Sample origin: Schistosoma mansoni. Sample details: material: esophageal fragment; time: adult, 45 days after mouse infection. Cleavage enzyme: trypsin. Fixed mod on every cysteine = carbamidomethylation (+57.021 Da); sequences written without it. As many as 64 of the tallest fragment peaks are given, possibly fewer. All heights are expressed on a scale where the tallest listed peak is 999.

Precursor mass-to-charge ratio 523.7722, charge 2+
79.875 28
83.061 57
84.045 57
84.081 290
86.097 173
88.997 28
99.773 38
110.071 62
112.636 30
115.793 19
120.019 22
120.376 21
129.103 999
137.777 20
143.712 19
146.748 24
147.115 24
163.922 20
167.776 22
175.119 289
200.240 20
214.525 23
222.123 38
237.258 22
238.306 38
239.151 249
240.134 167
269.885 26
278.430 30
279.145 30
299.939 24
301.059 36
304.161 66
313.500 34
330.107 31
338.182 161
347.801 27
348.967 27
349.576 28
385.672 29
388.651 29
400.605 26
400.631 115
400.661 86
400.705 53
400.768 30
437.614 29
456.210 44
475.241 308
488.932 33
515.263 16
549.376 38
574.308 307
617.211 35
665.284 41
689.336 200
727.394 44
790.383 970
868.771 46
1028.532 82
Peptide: QKTDVHYR (confidence 0.99)
Monoisotopic mass: 1045.5305 Da | Error: -0.6 ppm | Intensity explained: 54% | Bond coverage: 6 of 7 | Order taken from the database: Q1-K2
What each peak is: y1 at 175.119, y2 at 338.182, y3 at 475.241, y4 at 574.308, y5 at 689.336, y6 at 790.383, y4-NH3^2 at 279.145, b2-H2O at 239.151, b2-NH3 at 240.134, b4-NH3 at 456.210, p-NH3^2 at 515.263, imm. Q-NH3 at 84.045, imm. K-NH3 at 84.081, imm. H at 110.071